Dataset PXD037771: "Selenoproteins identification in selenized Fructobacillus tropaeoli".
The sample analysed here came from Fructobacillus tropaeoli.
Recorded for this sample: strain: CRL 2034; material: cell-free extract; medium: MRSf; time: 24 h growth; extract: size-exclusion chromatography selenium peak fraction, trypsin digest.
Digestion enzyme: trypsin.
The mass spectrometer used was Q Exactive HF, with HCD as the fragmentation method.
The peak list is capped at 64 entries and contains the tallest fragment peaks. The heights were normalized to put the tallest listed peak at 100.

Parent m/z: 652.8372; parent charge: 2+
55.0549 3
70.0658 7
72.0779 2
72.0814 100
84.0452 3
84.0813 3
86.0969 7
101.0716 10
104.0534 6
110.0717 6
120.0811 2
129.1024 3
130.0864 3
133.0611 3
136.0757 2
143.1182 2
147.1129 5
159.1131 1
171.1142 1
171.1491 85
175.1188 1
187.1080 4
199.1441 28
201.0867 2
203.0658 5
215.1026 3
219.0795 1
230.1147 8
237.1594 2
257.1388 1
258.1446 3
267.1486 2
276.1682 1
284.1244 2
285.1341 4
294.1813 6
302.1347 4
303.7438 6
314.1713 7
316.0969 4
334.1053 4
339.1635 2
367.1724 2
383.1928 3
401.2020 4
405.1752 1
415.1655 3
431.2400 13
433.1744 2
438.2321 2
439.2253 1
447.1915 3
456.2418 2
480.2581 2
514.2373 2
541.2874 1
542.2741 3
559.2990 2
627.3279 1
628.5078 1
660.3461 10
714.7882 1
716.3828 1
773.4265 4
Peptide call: VVDSMITQHFK
Reliability: 0.99
Alternatives: nothing close
Elemental formula: C58H93N15O17S
Calculated mass: 1303.6595 Da
Mass error: +0.3 ppm
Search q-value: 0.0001
Protein: Phosphoketolase (FTRO_0080320, A0A3F3H105)
Neutral mass: 1303.660 Da
Annotated peaks:
55.0549 3 n/a
70.0658 7 n/a
72.0779 2 n/a
72.0814 100 Imm-V
84.0452 3 Imm-Q-NH3
84.0813 3 Imm-K-NH3
86.0969 7 Imm-L/I
101.0716 10 Imm-Q
104.0534 6 Imm-M
110.0717 6 Imm-H
120.0811 2 Imm-F
129.1024 3 y1-H2O
130.0864 3 y1-NH3
133.0611 3 n/a
136.0757 2 n/a
143.1182 2 n/a
147.1129 5 y1
159.1131 1 n/a
171.1142 1 n/a
171.1491 85 a2
175.1188 1 n/a
187.1080 4 internal VD-CO
199.1441 28 b2
201.0867 2 n/a
203.0658 5 internal DS
215.1026 3 internal VD
219.0795 1 internal SM
230.1147 8 internal TQ
237.1594 2 n/a
257.1388 1 internal HF-CO
258.1446 3 n/a
267.1486 2 n/a
276.1682 1 y2-H2O
284.1244 2 internal VDS-H2O
285.1341 4 internal HF
294.1813 6 y2
302.1347 4 internal VDS
303.7438 6 n/a
314.1713 7 b3
316.0969 4 internal DSM-H2O
334.1053 4 internal DSM
339.1635 2 n/a
367.1724 2 internal TQH
383.1928 3 b4-H2O
401.2020 4 b4
405.1752 1 n/a
415.1655 3 n/a
431.2400 13 y3
433.1744 2 internal VDSM
438.2321 2 n/a
439.2253 1 n/a
447.1915 3 internal DSMI
456.2418 2 n/a
480.2581 2 internal ITQH
514.2373 2 b5-H2O
541.2874 1 y4-H2O
542.2741 3 y4-NH3
559.2990 2 y4
627.3279 1 n/a
628.5078 1 n/a
660.3461 10 y5
714.7882 1 n/a
716.3828 1 n/a
773.4265 4 y6